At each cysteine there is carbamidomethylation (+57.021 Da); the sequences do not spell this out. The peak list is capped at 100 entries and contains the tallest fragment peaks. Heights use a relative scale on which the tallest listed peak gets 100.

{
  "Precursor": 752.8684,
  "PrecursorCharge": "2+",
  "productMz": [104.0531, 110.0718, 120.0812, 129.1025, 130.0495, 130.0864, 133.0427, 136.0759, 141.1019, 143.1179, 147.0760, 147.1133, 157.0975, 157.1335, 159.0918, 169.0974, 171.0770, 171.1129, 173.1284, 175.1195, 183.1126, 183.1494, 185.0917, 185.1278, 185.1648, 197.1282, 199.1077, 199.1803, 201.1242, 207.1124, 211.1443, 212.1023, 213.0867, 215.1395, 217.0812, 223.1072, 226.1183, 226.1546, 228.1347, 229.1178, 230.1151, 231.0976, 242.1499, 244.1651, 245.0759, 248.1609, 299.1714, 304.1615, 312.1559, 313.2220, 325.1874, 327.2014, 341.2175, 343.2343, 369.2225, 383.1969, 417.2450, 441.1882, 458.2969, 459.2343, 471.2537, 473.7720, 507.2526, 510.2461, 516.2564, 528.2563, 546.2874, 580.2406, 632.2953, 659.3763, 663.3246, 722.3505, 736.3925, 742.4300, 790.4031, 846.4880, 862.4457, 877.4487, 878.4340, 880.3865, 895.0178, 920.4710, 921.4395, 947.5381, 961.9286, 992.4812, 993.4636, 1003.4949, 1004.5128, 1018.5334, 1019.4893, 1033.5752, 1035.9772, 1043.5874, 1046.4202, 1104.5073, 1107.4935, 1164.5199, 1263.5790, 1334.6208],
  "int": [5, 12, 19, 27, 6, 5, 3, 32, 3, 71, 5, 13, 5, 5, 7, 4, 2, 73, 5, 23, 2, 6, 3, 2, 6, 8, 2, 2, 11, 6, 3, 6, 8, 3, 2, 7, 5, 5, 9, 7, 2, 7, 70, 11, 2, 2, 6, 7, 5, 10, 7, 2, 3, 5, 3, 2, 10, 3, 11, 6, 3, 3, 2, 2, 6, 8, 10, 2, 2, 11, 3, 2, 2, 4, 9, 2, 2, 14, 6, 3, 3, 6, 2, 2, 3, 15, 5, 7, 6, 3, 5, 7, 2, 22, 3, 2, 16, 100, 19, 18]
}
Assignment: AVAVGDDSMLELER (confidence 99%)
Modified residues: none
Theoretical neutral mass: 1503.7239 Da
Mass error: -1.1 ppm
Share of listed intensity explained: 56%
Observed mass: 1503.722 Da
Order taken from the database: A1-V2
Fragment matches:
- imm. M, 104.0531
- internal VG-CO, 129.1025
- a2, 143.1179
- internal VG, 157.0975
- b2, 171.1129
- y1, 175.1195
- internal AVG, 228.1347
- b3, 242.1499
- y2, 304.1615
- a4, 313.2220
- internal VAVG, 327.2014
- b4, 341.2175
- y3, 417.2450
- y4, 546.2874
- y11++, 632.2953
- y5, 659.3763
- y6, 790.4031
- y7, 877.4487
- y8, 992.4812
- y9, 1107.4935
- y10, 1164.5199
- y11, 1263.5790
- y12, 1334.6208

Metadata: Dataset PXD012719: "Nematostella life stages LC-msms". This sample is of Nematostella vectensis origin. Digest: trypsin. The peptides were measured on Q Exactive. Processing: isotope clusters collapsed and converted to charge 1; other peaks left as measured.